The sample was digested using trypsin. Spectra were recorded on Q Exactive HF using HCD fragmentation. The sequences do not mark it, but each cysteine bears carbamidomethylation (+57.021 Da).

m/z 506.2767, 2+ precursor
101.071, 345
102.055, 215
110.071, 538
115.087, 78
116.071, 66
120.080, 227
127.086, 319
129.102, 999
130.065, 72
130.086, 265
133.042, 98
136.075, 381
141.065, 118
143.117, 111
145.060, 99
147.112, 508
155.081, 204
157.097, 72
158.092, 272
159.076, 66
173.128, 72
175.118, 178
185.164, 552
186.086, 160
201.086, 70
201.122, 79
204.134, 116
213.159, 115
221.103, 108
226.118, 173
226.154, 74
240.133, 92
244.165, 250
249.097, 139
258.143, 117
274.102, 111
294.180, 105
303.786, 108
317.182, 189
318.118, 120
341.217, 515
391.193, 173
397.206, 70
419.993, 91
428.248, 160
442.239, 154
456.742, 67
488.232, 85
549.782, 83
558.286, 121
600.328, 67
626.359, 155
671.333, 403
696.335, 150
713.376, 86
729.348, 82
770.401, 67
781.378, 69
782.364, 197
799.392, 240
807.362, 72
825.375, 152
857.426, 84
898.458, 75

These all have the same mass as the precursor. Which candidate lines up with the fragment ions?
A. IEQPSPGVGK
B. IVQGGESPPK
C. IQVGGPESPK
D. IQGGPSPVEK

B - IVQGGESPPK. The b and y ion matches total 3 for A, 8 for B, 6 for C and 4 for D.

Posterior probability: 99%
What each peak is: 129.102 (y1-H2O+); 185.164 (a2+); 341.217 (b3+); 147.112 (y1+); 671.333 (b7+); 101.071 (imm Q); 130.086 (y1-NH3+); 244.165 (y2+); 799.392 (y8+); 102.055 (imm E); 782.364 (y8-NH3+); 391.193 (y8-H2O++); 428.248 (y4+); 213.159 (b2+); 274.102 (int(GES)); 898.458 (y9+); 226.154 (y2-H2O+); 781.378 (y8-H2O+)